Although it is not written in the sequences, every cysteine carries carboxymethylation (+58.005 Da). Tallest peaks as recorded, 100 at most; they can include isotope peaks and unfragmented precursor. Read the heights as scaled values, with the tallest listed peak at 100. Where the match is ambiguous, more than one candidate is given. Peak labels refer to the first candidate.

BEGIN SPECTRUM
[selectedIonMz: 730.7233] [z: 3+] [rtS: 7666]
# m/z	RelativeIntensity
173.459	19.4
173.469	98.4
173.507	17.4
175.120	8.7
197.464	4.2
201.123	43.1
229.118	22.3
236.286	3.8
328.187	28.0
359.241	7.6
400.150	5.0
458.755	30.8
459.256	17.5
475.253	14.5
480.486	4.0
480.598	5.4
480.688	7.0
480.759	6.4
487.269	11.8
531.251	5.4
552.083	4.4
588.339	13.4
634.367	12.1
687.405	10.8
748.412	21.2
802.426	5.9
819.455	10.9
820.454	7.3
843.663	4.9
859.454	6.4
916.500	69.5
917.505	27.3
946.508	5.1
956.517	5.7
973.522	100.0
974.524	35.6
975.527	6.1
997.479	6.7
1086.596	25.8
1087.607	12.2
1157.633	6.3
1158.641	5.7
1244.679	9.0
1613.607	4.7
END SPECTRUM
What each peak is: 175.12: y(1); 201.12: a(2); 229.12: b(2); 328.19: b(3); 359.24: y(3); 458.76: y(8)++; 459.26: y(8)++ 13C; 475.25: b(4); 487.27: y(9)++; 588.34: b(5); 634.37: y(5); 687.41: b(6); 748.41: y(6); 802.43: b(7); 819.46: y(7); 820.45: y(7) 13C; 859.45: b(8); 916.50: y(8); 917.51: y(8) 13C; 973.52: y(9); 974.52: y(9) 13C; 975.53: y(9) 13C2; 1086.60: y(10); 1087.61: y(10) 13C; 1157.63: y(11); 1158.64: y(11) 13C; 1244.68: y(12)
What it could be:
* DIVFLVDGSSALGPANFQAIR: 99%
Formula: C99H156N26O30; Theoretical neutral mass: 2189.1481 Da; Precursor error: +0.0 ppm; Intensity explained: 73%; Bonds covered: 17 of 20; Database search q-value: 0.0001; Measured neutral mass: 2189.148 Da

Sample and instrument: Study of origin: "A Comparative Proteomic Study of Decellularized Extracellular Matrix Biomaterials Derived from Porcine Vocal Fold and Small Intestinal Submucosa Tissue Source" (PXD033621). Biological source: Sus scrofa. Sample conditions: material: small intestinal submucosa; treatment: decellularized (commercial). The protease used was trypsin. Instrument for these spectra: Orbitrap Fusion.